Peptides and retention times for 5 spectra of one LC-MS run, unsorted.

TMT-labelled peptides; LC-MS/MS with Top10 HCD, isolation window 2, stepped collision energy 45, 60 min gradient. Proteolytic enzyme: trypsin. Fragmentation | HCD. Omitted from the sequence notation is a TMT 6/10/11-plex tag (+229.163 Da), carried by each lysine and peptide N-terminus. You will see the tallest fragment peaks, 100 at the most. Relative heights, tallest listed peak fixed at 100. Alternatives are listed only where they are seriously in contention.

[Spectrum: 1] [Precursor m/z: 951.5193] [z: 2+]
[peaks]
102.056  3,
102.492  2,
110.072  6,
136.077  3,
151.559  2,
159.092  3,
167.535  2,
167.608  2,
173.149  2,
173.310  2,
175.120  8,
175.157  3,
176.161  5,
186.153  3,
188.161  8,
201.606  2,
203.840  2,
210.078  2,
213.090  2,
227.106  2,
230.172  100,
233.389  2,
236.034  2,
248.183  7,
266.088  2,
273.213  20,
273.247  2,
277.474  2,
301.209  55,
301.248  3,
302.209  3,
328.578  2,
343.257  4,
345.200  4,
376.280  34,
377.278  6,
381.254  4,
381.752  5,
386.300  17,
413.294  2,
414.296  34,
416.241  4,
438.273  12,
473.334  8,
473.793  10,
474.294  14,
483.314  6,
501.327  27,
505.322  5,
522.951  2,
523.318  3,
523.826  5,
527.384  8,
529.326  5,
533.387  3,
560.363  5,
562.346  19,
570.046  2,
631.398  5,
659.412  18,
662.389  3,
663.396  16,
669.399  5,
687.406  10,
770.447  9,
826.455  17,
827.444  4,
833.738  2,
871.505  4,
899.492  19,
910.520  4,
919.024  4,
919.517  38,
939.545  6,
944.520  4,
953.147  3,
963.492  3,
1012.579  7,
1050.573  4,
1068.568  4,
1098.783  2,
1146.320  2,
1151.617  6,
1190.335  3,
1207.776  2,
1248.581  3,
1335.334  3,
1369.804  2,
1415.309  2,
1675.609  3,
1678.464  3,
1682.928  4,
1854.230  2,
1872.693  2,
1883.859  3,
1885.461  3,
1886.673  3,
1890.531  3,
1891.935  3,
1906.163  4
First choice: AISWM[Oxidation]EIYTGEK, 99%
Annotation:
tag ion: 230.172
b1: 301.209
precursor-CH4SO²⁺: 919.517
y1: 376.280
b2: 414.296
b3: 501.327
a1: 273.213
y3: 562.346
b6-CH4SO: 899.492
a4: 659.412
a2: 386.300
y5: 826.455
y4: 663.396
b4: 687.406
b5-CH4SO: 770.447
a3: 473.334
b7-CH4SO: 1012.579
b3-H2O: 483.314
y6: 939.545
y2: 505.322
b4-H2O: 669.399
y7-H2O: 1050.573
b6: 963.492
immonium Y: 136.077
immonium E: 102.056
immonium W: 159.092
Recorded at 38.0 min

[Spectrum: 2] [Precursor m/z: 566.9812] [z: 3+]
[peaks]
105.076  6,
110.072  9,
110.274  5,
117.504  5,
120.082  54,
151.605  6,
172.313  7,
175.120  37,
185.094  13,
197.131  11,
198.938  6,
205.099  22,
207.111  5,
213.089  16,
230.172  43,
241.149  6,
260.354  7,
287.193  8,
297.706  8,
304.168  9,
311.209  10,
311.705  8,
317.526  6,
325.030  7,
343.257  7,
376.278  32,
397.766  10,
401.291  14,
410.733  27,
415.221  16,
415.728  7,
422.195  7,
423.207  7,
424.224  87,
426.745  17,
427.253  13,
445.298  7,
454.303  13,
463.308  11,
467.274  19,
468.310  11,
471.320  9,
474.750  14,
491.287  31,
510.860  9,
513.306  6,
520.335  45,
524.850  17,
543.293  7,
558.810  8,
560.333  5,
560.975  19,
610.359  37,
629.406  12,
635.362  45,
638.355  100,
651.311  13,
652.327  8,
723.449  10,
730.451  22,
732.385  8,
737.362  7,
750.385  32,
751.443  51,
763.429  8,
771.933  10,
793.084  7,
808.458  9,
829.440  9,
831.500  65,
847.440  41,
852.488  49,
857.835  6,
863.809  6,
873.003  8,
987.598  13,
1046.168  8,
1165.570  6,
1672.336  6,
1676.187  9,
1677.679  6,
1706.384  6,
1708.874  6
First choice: GFGFITPDDGSK, 99%
Annotation:
b4: 638.355
y6²⁺: 424.224
immonium F: 120.082
b5: 751.443
b6: 852.488
y3: 520.335
y4: 635.362
tag ion: 230.172
y6: 847.440
a4: 610.359
y5: 750.385
y1: 376.278
b3: 491.287
int. FG: 205.099
precursor-H2O³⁺: 560.975
y6-H2O²⁺: 415.221
int. PD: 213.089
y7²⁺: 474.750
int. PD-CO: 185.094
y2: 463.308
a5: 723.449
y6-H2O: 829.440
y5-H2O: 732.385
b1: 287.193
y2-H2O: 445.298
Recorded at 36.9 min

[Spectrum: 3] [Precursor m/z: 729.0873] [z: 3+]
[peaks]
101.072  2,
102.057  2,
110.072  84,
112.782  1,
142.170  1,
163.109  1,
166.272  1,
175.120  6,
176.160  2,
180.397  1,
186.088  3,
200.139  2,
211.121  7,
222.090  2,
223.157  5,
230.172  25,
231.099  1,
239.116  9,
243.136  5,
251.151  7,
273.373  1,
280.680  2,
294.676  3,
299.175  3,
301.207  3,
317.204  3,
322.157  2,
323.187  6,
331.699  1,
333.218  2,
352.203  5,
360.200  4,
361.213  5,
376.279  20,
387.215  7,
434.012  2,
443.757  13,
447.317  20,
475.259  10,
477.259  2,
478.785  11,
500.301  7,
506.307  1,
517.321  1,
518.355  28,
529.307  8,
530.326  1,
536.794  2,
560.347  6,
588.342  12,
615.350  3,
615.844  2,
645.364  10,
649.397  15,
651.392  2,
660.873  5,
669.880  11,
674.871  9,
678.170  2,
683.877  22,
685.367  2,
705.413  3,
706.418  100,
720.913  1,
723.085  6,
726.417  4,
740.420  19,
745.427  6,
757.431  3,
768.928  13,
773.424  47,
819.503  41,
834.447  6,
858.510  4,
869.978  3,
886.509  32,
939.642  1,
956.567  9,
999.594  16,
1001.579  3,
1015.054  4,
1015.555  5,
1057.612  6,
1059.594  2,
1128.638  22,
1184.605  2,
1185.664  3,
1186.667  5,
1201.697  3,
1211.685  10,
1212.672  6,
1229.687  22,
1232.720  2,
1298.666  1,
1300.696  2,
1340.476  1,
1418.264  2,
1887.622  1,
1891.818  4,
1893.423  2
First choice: MNIGQILETHLGMAAK, 99%
Annotation:
y5: 706.418
immonium H: 110.072
b5: 773.424
y6: 819.503
b6: 886.509
y3: 518.355
tag ion: 230.172
b9: 1229.687
b8: 1128.638
b10²⁺: 683.877
y1: 376.279
y2: 447.317
b11²⁺: 740.420
b7: 999.594
y4: 649.397
b12²⁺: 768.928
b3: 588.342
y7²⁺: 478.785
b2: 475.259
b4: 645.364
b9-H2O: 1211.685
b10-H2O²⁺: 674.871
int. TH: 239.116
y7: 956.567
y8²⁺: 529.307
int. HL: 251.151
int. TH-CO: 211.121
precursor-H2O³⁺: 723.085
a5: 745.427
a3: 560.347
y8: 1057.612
b13²⁺: 834.447
int. HL-CO: 223.157
int. LE: 243.136
int. THL: 352.203
b1: 361.213
a6: 858.510
int. GQ: 186.088
b14²⁺: 869.978
a9: 1201.697
int. IGQ: 299.175
a1: 333.218
immonium E: 102.057
immonium Q: 101.072
int. ET: 231.099
Recorded at 41.1 min

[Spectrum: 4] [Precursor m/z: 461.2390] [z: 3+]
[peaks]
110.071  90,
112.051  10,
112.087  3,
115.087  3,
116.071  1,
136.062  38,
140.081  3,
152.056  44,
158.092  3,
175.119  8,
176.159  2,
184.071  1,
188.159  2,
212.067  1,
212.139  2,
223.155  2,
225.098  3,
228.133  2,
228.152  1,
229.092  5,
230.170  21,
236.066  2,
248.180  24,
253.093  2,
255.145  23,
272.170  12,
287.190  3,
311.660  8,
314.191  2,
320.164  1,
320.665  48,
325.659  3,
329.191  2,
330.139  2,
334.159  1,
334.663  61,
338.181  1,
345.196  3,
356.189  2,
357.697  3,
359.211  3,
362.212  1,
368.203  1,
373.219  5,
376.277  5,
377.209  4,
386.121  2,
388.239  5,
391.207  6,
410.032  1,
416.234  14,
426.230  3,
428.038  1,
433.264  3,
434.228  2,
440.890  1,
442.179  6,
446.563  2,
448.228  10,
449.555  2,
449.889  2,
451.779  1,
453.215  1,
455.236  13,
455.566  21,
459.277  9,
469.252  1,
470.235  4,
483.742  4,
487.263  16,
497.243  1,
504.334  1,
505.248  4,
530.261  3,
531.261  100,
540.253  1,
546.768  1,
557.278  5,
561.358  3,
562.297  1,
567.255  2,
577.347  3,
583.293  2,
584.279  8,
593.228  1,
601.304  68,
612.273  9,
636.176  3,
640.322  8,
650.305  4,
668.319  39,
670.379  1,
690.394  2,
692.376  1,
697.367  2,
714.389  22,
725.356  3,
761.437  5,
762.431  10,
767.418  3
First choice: GEDHINNTPR, 90%
Annotation:
b3: 531.261
immonium H: 110.071
y5: 601.304
b4²⁺: 334.663
b4: 668.319
y2-NH3: 255.145
y6: 714.389
precursor-NH3³⁺: 455.566
tag ion: 230.170
y4: 487.263
b2: 416.234
precursor-H2O³⁺: 455.236
y2: 272.170
b6²⁺: 448.228
y1: 175.119
a4: 640.322
y5-NH3: 584.279
b5²⁺: 391.207
a2: 388.239
int. NN: 229.092
y3: 373.219
b4-H2O: 650.305
y8²⁺: 483.742
b7²⁺: 505.248
y4-NH3: 470.235
y7²⁺: 426.230
y6²⁺: 357.697
y1-NH3: 158.092
b4-H2O²⁺: 325.659
immonium R-NH3: 112.087
b1: 287.190
int. DH-CO: 225.098
y3-NH3: 356.189
int. DH: 253.093
y6-NH3: 697.367
int. IN: 228.133
y5-H2O: 583.293
int. NNT: 330.139
b8-H2O²⁺: 546.768
y4-H2O: 469.252
Recorded at 20.4 min

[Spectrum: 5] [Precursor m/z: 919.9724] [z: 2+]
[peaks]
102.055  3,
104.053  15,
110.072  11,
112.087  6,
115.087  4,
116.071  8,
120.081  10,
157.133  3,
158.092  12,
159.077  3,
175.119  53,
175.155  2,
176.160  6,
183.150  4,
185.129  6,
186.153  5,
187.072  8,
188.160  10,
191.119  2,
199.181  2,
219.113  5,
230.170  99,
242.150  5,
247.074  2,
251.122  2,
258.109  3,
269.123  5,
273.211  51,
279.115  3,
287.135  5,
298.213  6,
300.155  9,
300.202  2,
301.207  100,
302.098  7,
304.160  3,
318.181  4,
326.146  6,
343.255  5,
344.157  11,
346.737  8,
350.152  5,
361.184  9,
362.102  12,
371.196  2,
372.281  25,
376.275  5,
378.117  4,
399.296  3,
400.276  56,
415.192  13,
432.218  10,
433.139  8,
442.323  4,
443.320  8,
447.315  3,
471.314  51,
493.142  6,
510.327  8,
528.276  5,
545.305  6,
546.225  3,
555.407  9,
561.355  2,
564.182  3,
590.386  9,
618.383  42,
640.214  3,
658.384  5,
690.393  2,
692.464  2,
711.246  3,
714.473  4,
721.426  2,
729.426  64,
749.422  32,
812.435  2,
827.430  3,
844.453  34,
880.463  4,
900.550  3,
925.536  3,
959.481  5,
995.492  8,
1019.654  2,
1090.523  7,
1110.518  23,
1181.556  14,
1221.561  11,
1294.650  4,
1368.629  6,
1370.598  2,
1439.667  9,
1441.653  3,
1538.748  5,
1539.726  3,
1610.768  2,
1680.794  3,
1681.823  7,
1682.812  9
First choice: AVAFMMDDALLAGER, 99%
Annotation:
b1: 301.207
tag ion: 230.170
y7: 729.426
b2: 400.276
y1: 175.119
a1: 273.211
b3: 471.314
b4: 618.383
y8: 844.453
b5: 749.422
a2: 372.281
b8: 1110.518
immonium M: 104.053
b9: 1181.556
y4-NH3: 415.192
int. MDD: 362.102
y1-NH3: 158.092
y3-NH3: 344.157
y11: 1221.561
y4: 432.218
immonium F: 120.081
a4: 590.386
y3: 361.184
y13: 1439.667
int. DAL: 300.155
b7: 995.492
int. MDDA: 433.139
int. DA: 187.072
a3: 443.320
int. DDA: 302.098
y10: 1090.523
y5: 545.305
int. ALL: 298.213
immonium R-NH3: 112.087
y12: 1368.629
int. MMDD: 493.142
int. AL: 185.129
y9: 959.481
y5-NH3: 528.276
y6: 658.384
int. AFM: 350.152
y14: 1538.748
int. LAG: 242.150
int. AF: 219.113
y2-NH3: 287.135
int. VAF: 318.181
b6: 880.463
b10: 1294.650
int. MMD: 378.117
y2: 304.160
int. AGE: 258.109
int. FM: 279.115
int. AL-CO: 157.133
int. DA-CO: 159.077
y8-NH3: 827.430
immonium E: 102.055
int. MD: 247.074
a5: 721.426
int. FM-CO: 251.122
int. AF-CO: 191.119
Recorded at 42.7 min